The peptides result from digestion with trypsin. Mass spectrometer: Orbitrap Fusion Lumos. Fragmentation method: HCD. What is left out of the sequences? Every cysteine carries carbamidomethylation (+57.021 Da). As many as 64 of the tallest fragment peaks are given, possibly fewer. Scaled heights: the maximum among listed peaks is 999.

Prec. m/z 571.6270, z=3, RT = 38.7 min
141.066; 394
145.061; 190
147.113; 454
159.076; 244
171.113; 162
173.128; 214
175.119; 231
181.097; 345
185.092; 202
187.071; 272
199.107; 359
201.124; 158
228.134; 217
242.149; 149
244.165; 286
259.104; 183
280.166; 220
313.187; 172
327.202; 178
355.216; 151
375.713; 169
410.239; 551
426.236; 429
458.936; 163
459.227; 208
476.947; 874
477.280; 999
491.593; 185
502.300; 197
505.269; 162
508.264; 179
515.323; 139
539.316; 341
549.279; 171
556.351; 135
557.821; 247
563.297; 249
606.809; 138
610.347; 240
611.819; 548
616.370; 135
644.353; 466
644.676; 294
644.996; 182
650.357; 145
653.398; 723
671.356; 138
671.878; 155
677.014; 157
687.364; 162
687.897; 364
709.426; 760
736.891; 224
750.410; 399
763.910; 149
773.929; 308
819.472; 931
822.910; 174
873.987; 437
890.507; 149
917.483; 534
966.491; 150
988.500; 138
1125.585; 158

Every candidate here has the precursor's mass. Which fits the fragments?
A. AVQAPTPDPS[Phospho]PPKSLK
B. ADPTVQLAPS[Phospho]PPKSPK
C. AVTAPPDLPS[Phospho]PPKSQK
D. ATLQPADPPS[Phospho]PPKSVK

Answer: B

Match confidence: high
Matched peaks: 147.113 [y1] | 159.076 [a2] | 187.071 [b2] | 244.165 [y2] | 313.187 [y3-H2O] | 327.202 [y6++] | 410.239 [y8-H3PO4++] | 426.236 [PTVQ internal] | 459.227 [y8++] | 502.300 [y10-H3PO4++] | 539.316 [y5-NH3] | 556.351 [y5] | 606.809 [y11-NH3++] | 653.398 [y6] | 819.472 [y8-H3PO4] | 890.507 [y9-H3PO4]